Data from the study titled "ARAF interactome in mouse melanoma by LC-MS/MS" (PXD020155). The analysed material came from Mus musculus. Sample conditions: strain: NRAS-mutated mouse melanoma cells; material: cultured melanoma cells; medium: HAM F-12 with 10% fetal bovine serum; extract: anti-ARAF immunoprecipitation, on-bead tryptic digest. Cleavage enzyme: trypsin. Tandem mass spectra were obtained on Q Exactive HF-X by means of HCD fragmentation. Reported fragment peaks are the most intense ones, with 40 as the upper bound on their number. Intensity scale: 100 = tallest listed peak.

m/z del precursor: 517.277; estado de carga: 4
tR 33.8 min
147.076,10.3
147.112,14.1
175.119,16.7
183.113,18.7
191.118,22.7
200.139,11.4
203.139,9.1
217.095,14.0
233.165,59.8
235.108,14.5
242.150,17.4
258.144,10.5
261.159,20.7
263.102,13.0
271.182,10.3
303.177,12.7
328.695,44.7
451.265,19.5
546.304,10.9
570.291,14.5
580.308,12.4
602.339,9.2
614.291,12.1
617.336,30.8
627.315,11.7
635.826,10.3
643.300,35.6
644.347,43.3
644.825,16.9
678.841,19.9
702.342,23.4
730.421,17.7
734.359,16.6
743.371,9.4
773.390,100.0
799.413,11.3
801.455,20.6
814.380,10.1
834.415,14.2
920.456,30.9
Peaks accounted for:
- y1 +K, 147.11
- y12++, 678.84
- y14++ +LQ, 799.41
- y2-NH3, 258.14
- y13-NH3++, 734.36
- b4-H2O, 451.27
- a2, 200.14
Proposed sequence: QVLQLQASHKESEEALQK
Reliability: low
Next best: none close
Neutral mass: 2065.079 Da